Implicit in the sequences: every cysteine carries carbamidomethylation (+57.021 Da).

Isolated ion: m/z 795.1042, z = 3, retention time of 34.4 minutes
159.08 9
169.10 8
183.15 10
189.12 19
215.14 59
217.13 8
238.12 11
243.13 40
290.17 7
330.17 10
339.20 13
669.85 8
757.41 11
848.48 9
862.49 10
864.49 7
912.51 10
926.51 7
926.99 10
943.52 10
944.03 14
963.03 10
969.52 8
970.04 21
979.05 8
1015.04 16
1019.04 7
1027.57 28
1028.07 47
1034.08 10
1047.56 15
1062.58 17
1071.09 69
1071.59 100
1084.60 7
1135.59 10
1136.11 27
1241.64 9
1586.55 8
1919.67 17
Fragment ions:
189.12 y2
290.17 y3
757.41 y7
943.52 y17 2+
979.05 y18 2+
1027.57 y19 2+
1071.09 y20 2+
243.13 b2
330.17 b3
926.99 b17 2+
1047.56 b19 2+
970.04 y18-H2O 2+
1019.04 y19-NH3 2+
1062.58 y20-NH3 2+
215.14 a2
159.08 int. TG
169.10 int. PA
339.20 int. PLQ
944.03 y17 2+ isotope
1028.07 y19 2+ isotope
1071.59 y20 2+ isotope
Likeliest peptide: IESPAPGIISRRSVYEPLQTGL, fairly high, 90%
Monoisotopic mass: 2382.2907 Da; Mass error: +0.0 ppm; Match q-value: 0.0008; Measured neutral mass: 2382.291 Da; Residues the ladder does not order: I1-E2, P6-Y15, E16-P17, L18-Q19, G21-L22

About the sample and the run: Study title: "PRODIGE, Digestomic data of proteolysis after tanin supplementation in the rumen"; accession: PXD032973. The sample was prepared from Medicago x varia. The study examines how tannin supplementation affects the fate of dietary alfalfa protein along the ruminant digestive tract, using a dynamic in vitro digester under controlled conditions. Peptides and proteins released during digestion were identified by high-resolution LC-MS/MS with label-free quantitation. Protease: none.